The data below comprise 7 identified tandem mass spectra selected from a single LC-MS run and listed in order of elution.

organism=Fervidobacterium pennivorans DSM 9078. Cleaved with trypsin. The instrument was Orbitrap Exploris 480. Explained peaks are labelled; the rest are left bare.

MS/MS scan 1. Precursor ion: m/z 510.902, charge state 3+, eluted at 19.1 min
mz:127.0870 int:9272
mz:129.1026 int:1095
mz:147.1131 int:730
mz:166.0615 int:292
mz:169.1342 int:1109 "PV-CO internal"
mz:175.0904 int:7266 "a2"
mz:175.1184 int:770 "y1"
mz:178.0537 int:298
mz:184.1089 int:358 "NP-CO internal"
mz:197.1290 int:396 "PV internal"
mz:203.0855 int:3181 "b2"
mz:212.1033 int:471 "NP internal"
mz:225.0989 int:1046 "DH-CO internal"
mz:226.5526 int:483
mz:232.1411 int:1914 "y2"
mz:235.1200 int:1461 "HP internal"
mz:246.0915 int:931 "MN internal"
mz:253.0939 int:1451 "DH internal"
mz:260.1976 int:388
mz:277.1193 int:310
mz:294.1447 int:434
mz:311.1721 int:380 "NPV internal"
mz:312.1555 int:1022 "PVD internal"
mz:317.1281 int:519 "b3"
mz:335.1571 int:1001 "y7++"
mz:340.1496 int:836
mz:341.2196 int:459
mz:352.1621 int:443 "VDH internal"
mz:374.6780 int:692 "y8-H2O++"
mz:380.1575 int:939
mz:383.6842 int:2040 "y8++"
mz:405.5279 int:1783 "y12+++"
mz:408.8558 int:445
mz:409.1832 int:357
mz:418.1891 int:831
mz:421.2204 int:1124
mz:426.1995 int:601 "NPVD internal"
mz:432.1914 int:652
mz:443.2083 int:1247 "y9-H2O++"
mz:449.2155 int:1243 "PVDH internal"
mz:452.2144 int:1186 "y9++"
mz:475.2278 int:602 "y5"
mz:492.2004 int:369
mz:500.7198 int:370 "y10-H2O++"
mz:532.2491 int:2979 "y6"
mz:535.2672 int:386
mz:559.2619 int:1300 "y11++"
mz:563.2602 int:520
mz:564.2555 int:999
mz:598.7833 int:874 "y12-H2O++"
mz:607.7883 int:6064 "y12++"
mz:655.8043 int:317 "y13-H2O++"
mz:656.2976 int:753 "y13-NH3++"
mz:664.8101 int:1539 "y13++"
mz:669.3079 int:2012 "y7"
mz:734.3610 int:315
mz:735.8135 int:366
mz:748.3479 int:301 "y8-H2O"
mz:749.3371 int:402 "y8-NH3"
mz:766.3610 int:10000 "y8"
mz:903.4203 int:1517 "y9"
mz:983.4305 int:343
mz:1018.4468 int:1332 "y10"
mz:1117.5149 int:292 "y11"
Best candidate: AMNPVDHPHGGGEGR - firm, 99%

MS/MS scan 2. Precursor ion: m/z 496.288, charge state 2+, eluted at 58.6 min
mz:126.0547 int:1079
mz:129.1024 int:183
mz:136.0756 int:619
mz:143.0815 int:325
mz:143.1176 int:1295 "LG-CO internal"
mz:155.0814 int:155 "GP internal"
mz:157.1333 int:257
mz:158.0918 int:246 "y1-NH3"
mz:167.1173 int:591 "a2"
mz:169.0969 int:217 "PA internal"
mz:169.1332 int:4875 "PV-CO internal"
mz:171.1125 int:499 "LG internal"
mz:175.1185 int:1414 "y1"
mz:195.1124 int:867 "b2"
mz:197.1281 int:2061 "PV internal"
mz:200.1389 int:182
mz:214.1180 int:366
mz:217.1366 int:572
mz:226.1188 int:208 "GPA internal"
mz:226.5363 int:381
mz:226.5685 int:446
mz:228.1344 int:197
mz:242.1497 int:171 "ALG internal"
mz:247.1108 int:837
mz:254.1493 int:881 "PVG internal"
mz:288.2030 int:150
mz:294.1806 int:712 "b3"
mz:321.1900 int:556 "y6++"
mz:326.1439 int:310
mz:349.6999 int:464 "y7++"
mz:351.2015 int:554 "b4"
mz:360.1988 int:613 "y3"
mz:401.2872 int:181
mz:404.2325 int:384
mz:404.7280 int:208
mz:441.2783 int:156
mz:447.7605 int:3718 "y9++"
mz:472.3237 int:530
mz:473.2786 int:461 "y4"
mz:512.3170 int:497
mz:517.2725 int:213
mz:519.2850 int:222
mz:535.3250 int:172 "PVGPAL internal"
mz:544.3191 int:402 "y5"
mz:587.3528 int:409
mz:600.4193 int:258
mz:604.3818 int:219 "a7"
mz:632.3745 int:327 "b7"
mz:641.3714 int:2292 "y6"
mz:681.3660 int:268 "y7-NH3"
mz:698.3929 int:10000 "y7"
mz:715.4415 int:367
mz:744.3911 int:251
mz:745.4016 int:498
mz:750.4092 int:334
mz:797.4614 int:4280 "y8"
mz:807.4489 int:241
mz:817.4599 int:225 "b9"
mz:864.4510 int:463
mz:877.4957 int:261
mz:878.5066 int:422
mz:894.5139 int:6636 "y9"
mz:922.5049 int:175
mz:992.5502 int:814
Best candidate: PPVGPALGQR - firm, 99%

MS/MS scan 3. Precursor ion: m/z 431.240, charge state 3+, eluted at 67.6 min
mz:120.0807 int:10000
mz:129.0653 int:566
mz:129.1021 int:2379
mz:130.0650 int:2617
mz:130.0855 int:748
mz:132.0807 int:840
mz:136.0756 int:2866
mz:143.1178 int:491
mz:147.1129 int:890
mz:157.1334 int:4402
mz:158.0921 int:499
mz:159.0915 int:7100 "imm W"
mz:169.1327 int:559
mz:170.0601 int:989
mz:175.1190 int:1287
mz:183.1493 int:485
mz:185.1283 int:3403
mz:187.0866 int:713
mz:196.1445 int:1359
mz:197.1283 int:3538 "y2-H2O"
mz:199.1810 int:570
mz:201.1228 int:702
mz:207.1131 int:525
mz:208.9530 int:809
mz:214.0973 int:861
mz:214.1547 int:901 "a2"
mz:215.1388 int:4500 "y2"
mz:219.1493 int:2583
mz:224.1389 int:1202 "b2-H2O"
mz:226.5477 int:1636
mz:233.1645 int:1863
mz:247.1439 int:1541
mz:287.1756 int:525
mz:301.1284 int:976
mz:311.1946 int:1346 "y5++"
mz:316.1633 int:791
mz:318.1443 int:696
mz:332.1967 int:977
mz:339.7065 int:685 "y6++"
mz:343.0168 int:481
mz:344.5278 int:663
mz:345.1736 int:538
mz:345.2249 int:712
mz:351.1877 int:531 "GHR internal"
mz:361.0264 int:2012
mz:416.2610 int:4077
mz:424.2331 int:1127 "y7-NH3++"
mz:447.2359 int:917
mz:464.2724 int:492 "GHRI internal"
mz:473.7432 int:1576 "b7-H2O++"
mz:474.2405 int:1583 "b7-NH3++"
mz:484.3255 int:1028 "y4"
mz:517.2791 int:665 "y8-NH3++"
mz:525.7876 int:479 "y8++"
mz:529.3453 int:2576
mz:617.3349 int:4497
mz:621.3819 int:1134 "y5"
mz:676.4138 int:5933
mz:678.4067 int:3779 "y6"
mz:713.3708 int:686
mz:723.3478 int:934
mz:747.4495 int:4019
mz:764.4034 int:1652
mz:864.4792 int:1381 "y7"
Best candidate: QLWWGHRIPV - firm, 99%

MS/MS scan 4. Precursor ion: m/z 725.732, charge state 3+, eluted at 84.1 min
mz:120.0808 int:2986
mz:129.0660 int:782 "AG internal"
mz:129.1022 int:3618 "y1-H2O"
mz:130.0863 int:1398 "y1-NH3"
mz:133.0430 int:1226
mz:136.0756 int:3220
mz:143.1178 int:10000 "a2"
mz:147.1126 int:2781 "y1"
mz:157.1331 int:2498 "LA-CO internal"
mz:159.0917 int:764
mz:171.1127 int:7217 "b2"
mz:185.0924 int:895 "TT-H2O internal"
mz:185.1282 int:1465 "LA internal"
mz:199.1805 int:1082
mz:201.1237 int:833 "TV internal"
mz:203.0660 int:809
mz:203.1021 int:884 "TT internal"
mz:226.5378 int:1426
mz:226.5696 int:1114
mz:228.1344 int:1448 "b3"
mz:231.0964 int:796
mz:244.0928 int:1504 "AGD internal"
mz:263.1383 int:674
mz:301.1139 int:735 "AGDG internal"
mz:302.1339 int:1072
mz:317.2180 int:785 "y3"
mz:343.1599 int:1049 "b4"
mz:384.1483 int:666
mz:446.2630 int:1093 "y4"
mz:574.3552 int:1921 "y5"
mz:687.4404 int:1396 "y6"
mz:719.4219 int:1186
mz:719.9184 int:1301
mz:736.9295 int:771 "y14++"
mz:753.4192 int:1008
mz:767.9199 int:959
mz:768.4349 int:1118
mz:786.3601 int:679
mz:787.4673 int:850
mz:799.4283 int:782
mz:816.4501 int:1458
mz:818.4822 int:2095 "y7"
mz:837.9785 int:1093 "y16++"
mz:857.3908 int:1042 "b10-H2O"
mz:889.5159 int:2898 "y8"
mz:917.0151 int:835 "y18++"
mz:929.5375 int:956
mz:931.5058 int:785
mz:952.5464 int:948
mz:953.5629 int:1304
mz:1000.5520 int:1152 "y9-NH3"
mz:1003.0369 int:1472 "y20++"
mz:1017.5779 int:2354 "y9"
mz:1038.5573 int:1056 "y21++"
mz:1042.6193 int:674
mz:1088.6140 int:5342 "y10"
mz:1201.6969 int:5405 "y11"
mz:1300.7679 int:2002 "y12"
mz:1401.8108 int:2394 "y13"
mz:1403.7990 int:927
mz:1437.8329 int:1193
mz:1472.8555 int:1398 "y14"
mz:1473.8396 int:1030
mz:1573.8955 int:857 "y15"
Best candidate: VAGDGTTTATVLAQAMIKEGLK - good, 90%

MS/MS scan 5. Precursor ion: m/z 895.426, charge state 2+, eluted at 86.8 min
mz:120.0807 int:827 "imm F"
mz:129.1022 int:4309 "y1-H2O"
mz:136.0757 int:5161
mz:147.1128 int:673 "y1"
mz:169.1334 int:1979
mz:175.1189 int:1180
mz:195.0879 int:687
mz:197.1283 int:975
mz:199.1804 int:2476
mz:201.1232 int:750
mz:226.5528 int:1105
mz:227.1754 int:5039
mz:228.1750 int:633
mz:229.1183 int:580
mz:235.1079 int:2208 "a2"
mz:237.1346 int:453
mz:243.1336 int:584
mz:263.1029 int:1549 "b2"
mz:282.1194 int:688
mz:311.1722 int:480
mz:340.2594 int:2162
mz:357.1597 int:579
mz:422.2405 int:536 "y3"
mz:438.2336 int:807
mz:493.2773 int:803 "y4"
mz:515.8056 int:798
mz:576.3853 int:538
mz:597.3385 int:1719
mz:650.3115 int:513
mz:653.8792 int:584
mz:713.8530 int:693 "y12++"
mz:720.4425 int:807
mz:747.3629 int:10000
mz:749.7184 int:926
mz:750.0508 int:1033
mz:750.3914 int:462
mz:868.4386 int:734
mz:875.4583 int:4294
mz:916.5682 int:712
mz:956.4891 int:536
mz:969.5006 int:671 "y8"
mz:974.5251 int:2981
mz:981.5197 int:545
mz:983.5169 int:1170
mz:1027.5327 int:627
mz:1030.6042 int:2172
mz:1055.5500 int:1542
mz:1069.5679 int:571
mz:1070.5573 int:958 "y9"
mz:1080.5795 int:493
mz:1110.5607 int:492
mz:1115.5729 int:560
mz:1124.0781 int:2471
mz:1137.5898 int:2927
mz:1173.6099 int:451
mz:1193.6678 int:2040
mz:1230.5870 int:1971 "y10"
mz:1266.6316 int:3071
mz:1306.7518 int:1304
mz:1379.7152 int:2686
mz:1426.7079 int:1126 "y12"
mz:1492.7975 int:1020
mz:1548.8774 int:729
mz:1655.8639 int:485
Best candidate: DFTPVC(+57.02)TTEFVAFQK - good, 90%

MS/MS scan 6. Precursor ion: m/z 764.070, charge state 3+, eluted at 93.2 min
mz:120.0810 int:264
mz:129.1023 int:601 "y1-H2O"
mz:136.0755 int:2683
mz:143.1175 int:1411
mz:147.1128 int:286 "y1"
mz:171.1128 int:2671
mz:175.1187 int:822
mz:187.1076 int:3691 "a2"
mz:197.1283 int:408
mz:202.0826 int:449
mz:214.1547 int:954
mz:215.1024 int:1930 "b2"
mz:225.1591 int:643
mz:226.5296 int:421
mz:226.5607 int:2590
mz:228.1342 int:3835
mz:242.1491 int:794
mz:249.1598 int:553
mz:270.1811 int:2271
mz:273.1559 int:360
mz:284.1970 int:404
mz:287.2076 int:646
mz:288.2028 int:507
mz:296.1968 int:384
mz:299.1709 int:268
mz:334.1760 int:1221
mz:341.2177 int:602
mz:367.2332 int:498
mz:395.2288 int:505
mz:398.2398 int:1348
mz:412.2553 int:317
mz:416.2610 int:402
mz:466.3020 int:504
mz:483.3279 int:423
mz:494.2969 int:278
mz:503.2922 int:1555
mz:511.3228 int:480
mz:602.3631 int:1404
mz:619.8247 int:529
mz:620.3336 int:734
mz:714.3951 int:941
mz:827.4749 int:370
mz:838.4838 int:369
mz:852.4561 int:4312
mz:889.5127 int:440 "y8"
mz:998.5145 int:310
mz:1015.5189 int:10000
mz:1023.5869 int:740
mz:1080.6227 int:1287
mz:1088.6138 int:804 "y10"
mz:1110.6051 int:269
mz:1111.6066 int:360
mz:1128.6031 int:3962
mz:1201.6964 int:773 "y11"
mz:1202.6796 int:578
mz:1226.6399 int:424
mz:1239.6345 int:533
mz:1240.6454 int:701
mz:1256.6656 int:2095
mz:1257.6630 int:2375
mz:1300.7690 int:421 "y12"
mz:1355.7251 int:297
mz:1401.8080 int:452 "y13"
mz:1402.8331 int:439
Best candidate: DVAGDGTTTATVLAQAMIKEGLK - good, 90%

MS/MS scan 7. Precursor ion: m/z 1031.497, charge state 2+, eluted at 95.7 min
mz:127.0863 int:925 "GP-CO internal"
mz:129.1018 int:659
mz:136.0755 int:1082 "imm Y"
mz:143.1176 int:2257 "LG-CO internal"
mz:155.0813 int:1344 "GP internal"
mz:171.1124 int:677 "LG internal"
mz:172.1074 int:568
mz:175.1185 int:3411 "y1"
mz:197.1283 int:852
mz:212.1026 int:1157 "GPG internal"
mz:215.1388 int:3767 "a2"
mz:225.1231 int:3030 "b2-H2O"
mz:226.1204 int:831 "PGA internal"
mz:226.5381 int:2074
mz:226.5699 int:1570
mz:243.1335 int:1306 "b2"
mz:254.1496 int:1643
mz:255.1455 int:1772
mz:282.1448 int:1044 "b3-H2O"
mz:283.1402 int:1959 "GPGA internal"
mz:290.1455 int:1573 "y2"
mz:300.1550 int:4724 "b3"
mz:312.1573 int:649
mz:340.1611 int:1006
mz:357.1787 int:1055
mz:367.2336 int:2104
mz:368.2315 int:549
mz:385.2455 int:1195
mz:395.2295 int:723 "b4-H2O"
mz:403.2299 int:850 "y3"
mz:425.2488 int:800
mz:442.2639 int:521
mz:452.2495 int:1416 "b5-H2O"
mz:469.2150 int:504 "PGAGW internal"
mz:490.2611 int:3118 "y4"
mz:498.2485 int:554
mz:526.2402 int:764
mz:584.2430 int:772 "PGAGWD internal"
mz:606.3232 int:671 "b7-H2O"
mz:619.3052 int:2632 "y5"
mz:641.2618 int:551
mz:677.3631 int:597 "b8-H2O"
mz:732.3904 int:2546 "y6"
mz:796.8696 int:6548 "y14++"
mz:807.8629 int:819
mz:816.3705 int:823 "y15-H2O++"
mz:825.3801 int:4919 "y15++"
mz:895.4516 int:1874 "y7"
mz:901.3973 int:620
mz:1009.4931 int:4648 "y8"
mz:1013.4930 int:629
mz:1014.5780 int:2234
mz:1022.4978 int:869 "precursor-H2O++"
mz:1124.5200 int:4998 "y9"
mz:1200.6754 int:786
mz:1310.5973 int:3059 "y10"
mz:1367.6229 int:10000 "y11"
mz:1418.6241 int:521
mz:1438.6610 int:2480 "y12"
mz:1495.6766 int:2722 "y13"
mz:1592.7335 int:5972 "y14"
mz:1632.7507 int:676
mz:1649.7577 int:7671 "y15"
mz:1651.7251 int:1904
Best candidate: ELGIGPGAGWDNYIESIN(+0.98)R - firm, 99%